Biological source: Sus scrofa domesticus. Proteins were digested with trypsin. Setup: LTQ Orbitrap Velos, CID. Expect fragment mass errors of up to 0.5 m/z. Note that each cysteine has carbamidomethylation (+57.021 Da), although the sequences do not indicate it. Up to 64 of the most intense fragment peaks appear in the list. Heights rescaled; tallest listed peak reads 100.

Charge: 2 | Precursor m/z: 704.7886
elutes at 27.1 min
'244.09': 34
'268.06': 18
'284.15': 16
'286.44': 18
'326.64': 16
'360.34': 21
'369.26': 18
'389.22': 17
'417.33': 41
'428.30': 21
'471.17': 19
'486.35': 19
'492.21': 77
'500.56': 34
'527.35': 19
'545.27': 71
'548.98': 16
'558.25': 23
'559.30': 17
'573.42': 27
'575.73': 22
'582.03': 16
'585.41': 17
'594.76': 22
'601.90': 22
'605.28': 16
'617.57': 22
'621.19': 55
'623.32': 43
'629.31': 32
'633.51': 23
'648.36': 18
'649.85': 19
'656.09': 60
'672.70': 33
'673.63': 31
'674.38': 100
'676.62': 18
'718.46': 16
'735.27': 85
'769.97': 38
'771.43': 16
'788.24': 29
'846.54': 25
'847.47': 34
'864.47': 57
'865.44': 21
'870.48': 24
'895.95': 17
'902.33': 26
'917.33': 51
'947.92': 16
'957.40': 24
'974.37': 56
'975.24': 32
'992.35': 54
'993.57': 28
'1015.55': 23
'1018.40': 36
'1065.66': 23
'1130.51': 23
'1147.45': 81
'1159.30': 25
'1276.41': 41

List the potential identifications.
#1 SSEIQENETEEN (0.99)

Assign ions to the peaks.
244.09 y2-H2O
389.22 a4
492.21 y4
545.27 b5
621.19 y5
674.38 b6
735.27 y6
788.24 b7
864.47 y7
865.44 y7 13C
917.33 b8
992.35 y8
1018.40 b9
1130.51 b10-NH3
1147.45 b10
1276.41 b11